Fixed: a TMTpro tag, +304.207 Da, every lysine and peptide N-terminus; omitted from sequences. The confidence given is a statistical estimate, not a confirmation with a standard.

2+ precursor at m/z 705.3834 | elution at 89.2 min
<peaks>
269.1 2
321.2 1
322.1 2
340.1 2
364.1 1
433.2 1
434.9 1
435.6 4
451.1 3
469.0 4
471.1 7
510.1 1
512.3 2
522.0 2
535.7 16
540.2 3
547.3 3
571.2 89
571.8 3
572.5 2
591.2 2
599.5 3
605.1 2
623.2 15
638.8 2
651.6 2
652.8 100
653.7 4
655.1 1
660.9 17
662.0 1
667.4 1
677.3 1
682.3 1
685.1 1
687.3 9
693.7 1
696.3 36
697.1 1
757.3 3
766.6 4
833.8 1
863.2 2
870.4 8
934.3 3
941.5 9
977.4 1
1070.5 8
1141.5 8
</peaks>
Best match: QNPLLAEAYS
Match confidence: 0.99
Alternative assignments: none close
Mods: only the fixed ones
Monoisotopic mass: 1408.7523 Da
Share of listed intensity explained: 23%
Backbone bonds with an ion: 6 of 9
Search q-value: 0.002
Protein: UDP-N-acetylglucosamine--peptide N-acetylglucosaminyltransferase 110 kDa subunit (OGT, O15294)
Protein positions: 84-93
Species: Homo sapiens
Peptide ends: one end was not made by the enzyme
Residues whose order the peaks leave open: Q1-N2, P3-L4, Y9-S10
What each peak is: 269.1 [y2+], 322.1 [y3-H2O+], 340.1 [y3+], 451.1 [y4-H2O+], 469.0 [y4+], 522.0 [y5-H2O+], 540.2 [y5+], 547.3 [b2+], 696.3 [precursor-H2O++], 757.3 [b4+], 870.4 [b5+], 941.5 [b6+], 1070.5 [b7+], 1141.5 [b8+]

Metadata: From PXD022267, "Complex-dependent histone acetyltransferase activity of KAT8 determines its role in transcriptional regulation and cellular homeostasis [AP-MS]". Species of origin: Homo sapiens. Recorded for this sample: strain: THP-1; material: cells, anti-FLAG immunoprecipitate; treatment: anti-FLAG pull-down; mixed bait: parental, FLAG-KANSL2, FLAG-KANSL3, FLAG-KAT8. Digestion protease: trypsin. Fragmentation was carried out by CID, with Orbitrap Fusion Lumos as the instrument. Fragment masses are of low resolution, good to about 0.5 m/z.